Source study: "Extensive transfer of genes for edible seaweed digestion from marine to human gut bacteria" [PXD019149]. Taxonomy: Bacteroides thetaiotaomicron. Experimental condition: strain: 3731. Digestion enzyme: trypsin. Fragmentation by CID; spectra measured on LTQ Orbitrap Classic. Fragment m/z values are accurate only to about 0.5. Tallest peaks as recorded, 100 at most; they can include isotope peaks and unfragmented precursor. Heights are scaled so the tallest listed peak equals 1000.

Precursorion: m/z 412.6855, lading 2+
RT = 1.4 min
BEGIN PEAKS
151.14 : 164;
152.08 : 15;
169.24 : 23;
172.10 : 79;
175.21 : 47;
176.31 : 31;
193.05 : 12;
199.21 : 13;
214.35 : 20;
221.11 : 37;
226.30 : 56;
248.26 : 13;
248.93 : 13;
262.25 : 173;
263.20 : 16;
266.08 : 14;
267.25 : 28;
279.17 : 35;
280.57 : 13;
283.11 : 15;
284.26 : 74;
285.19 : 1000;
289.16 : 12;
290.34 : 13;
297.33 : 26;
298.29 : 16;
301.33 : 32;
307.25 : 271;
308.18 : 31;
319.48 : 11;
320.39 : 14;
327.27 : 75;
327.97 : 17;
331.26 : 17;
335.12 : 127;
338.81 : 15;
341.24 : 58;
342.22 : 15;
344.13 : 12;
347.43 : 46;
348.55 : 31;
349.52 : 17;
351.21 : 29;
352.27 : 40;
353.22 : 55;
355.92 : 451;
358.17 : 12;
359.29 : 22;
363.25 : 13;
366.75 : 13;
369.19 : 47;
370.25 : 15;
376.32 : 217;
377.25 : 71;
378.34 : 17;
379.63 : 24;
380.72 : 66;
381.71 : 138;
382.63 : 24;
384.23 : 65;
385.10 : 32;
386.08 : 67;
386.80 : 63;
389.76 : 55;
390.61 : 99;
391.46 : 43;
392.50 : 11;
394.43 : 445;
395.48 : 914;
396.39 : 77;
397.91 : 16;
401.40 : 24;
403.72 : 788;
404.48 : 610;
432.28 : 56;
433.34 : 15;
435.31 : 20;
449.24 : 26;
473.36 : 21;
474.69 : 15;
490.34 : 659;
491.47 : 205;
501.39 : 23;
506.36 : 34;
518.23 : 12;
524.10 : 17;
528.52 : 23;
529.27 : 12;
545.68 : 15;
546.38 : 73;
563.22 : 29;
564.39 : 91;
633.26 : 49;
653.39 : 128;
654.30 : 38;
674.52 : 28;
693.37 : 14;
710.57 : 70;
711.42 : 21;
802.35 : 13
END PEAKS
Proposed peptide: GGGYNNSR (99%)
Modifications: none
Calculated mass: 823.3573 Da
Precursor error: -1.0 ppm
Intensity explained: 39%
Observed mass: 823.356 Da
Residues the ladder does not order: none
Peak assignments: b3 (172.10), y1 (175.21), y2 (262.25), a4 (307.25), b4 (335.12), y6²⁺ (355.92), y3-NH3 (359.29), y3 (376.32), y3 isotope (377.25), parent-H2O²⁺ (403.72), b5-NH3 (432.28), b5-NH3 isotope (433.34), b5 (449.24), y4 (490.34), y4 isotope (491.47), b6-NH3 (546.38), b6 (563.22), b7-NH3 (633.26), y5 (653.39), y5 isotope (654.30)